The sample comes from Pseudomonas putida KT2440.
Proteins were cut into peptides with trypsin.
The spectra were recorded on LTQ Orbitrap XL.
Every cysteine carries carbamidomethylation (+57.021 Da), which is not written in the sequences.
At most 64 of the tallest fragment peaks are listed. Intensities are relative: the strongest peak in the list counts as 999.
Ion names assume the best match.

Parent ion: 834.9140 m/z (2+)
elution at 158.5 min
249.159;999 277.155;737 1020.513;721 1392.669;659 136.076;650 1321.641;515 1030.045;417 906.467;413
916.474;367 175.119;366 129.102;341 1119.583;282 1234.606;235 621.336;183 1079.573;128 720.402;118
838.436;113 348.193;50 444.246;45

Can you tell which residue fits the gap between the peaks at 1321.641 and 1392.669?
Observed difference: 71.028. Matching residue: alanine (A). Residue mass: 71.037.

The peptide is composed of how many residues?
Length: 15 residues.

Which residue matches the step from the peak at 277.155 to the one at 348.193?
A difference of 71.038 is observed; it matches alanine (A), residue mass 71.037.

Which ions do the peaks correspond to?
{"y1 +R": 175.119, "y5": 621.336, "y6 +V": 720.402, "y8 +GE": 906.467, "y9 +N": 1020.513, "y10 +V": 1119.583, "y11 +D": 1234.606, "y12 +S": 1321.641, "y13 +A": 1392.669, "b2 +IY": 277.155, "b3 +A": 348.193, "a2": 249.159, "imm Y": 136.076}

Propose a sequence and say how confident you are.
  IYASDVNGEVFALDR (very high, 99%)

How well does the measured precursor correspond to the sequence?
Error in ppm: -1.2 (calculated m/z 834.9150).

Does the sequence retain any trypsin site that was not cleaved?
No missed sites.